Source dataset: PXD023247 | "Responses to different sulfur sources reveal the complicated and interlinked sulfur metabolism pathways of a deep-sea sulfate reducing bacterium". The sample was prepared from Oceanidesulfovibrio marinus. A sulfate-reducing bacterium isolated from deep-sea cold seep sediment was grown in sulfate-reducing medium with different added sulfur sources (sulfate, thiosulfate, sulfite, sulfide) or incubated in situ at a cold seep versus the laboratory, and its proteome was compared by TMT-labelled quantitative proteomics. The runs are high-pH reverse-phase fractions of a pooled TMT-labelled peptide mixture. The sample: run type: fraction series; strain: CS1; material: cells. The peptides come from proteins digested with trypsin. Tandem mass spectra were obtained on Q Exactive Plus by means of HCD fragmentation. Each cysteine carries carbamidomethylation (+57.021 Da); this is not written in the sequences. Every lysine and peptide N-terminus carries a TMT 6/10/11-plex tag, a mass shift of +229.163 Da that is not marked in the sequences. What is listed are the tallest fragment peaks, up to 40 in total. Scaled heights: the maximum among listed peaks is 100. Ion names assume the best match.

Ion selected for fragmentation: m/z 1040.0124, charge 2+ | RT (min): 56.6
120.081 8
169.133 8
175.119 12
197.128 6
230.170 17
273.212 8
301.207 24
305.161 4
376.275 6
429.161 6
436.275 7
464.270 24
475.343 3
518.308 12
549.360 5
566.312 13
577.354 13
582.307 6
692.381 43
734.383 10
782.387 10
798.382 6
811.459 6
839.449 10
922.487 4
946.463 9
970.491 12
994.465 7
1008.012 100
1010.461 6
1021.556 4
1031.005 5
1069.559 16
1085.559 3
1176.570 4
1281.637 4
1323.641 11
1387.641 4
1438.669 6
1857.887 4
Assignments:
y1 +R 175.12
y4 +LM[+15.9949]F 582.31
y6 +TD 798.38
y8 +PD 1010.46
y11 +FMV 1387.64
b1 +A 301.21
b2 +Y 464.27
b3 +I 577.35
b4 +D 692.38
b5 +F 839.45
b6 +M 970.49
b7 +V 1069.56
b9 +PD 1281.64
y2-17 305.16
y4-64 518.31
y6-64 734.38
y8-64 946.46
y10-64 1176.57
y11-64 1323.64
y12-64 1438.67
a1 273.21
a2 436.28
a3 549.36
a5 811.46
precursor-64^2 1008.01
precursor-18^2 1031.01
internal VP-28 169.13
internal VP 197.13
internal PDTD 429.16
F immonium 120.08
cleaved tag 230.17
Leading candidate: AYIDFMVPDTDLM[+15.9949]FR
Chance of being right: 99%
Lower-ranked matches: none in contention
Molecular formula: C92[13C]4H144N19[15N]O27S2
Monoisotopic mass: 2078.0056 Da
Precursor error: +2.2 ppm
Share of listed intensity explained: 88%
Cleavages seen: 10 of 14
Protein: Outer membrane homotrimeric porin (DQK91_00960, A0A6P1ZL49)
Residues: 114-128
Protein's organism: Oceanidesulfovibrio marinus
Observed mass: 2078.010 Da
Order taken from the database: P8-D9, T10-D11, L12-F14